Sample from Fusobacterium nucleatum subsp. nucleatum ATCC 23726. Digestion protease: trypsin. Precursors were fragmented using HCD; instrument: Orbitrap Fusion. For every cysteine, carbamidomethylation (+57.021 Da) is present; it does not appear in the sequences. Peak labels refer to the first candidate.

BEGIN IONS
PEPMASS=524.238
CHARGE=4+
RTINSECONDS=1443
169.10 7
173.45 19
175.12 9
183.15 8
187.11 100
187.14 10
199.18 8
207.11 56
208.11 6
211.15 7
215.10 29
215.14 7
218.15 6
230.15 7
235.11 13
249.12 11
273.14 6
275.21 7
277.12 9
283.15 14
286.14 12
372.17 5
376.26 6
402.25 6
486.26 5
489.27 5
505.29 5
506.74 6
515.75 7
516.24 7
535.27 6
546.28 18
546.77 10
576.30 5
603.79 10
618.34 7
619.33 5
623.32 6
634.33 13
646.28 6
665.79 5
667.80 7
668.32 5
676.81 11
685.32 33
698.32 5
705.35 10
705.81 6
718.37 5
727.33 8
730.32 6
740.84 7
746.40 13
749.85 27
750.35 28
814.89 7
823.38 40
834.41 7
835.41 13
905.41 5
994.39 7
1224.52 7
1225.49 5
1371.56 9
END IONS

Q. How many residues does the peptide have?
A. Peptide length = 17 residues.

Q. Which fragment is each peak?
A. 275.21 (y2 +KK); 376.26 (y3 +T); 634.33 (y5 +EE); 546.28 (y9²⁺); 603.79 (y10²⁺ +D); 685.32 (y11²⁺ +Y); 749.85 (y12²⁺ +E); 823.38 (y13²⁺ +F); 215.10 (b2 +DV); 286.14 (b3 +A); 676.81 (y11-NH3²⁺); 740.84 (y12-H2O²⁺); 187.11 (a2); 207.11 (int(AY-CO)); 230.15 (int(TK)); 235.11 (int(AY)); 249.12 (int(FE-CO)); 277.12 (int(FE)); 750.35 (y12²⁺ isotope)

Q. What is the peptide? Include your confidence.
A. DVAYFEYDDRGEEETKK [0.99]

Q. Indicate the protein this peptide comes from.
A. Aminotransferase (HMPREF0397_0747, D5RC12), residues 221 to 237.

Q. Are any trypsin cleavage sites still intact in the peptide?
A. 2 altogether: after R10 and K16.

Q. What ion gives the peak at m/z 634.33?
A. m/z 634.33 corresponds to y5, i.e. the last 5 residues (EETKK), charge 1+.

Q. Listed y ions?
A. y2, y3, y5, y9, y10, y11, y12 and y13.